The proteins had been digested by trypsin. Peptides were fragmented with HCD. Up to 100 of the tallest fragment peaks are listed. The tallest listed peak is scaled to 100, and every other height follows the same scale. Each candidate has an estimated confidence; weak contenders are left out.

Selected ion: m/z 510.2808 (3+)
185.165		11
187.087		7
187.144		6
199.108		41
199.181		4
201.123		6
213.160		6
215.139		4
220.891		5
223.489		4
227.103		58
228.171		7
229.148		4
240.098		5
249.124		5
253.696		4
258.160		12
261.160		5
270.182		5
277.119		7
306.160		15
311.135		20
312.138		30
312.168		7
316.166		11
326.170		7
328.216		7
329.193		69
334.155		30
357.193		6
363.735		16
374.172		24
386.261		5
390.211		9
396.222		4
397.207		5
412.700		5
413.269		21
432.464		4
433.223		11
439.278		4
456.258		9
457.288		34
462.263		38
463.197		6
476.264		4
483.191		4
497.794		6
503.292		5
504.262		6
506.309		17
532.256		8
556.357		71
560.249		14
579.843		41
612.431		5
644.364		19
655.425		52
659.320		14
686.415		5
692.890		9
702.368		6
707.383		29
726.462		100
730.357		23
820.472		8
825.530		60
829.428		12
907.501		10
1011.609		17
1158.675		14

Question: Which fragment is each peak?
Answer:
329.19: y(3) +PGR
457.29: y(4) +K
229.15: y(4)++
556.36: y(5) +V
655.43: y(6) +V
328.22: y(6)++
726.46: y(7) +A
363.74: y(7)++
825.53: y(8) +V
413.27: y(8)++
1011.61: y(9) +W
506.31: y(9)++
1158.68: y(10) +F
579.84: y(10)++
644.36: y(11)++ +E
692.89: y(12)++ +P
462.26: y(12)+++
312.17: y(3)-NH3
439.28: y(4)-H2O
497.79: y(9)-NH3++
199.11: int(PE-CO)
227.10: int(PE)
228.17: int(VK)
249.12: int(EF-CO)
270.18: int(VAV)
277.12: int(EF)
306.16: int(FW-CO)
334.16: int(FW)
357.19: int(WVA)
374.17: int(PEF)
433.22: int(FWV)
456.26: int(WVAV)
463.20: int(EFW)
504.26: int(FWVA)
560.25: int(PEFW)
659.32: int(PEFWV)
730.36: int(PEFWVA)

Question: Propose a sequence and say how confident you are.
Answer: {"GSPEFWVAVVKPGR": "99%"}